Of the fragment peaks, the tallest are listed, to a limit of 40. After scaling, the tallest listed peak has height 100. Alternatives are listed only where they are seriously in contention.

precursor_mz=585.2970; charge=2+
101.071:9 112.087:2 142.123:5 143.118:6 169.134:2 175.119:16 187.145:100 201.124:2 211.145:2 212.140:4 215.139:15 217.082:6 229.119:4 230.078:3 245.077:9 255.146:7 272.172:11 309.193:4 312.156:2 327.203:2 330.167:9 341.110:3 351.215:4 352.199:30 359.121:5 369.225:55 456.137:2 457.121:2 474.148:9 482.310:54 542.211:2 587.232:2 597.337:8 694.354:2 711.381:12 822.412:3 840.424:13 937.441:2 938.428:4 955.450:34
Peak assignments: 175.119 (y1 +R), 272.172 (y2 +P), 369.225 (y3 +P), 482.310 (y4 +L), 597.337 (y5 +D), 711.381 (y6 +N), 840.424 (y7 +E), 955.450 (y8 +D), 215.139 (b2 +TL), 330.167 (b3 +D), 255.146 (y2-17), 351.215 (y3-18), 352.199 (y3-17), 694.354 (y6-17), 822.412 (y7-18), 937.441 (y8-18), 938.428 (y8-17), 312.156 (b3-18), 187.145 (a2), 201.124 (internal-LD-28), 211.145 (internal-LP), 217.082 (internal-DE-28), 229.119 (internal-LD), 230.078 (internal-ND), 245.077 (internal-DE), 341.110 (internal-DEN-18), 359.121 (internal-DEN), 474.148 (internal-DEND), 112.087 (imm. R-17)
Shortlist:
1. TLDENDLPPR, 0.90
Molecular formula: C49H80N14O19
Calculated monoisotopic mass: 1168.5724 Da
Intensity explained: 91%
Precursor neutral mass: 1168.579 Da

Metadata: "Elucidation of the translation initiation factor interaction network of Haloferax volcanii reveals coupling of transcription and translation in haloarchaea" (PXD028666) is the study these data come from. The sample originates from Haloferax volcanii. The sample: material: cytoplasmic extract, nickel affinity eluate; extract: His6-tag co-affinity isolation, tryptic digest. Digestion: trypsin. Note that the data were acquired on LTQ Orbitrap Velos with HCD fragmentation.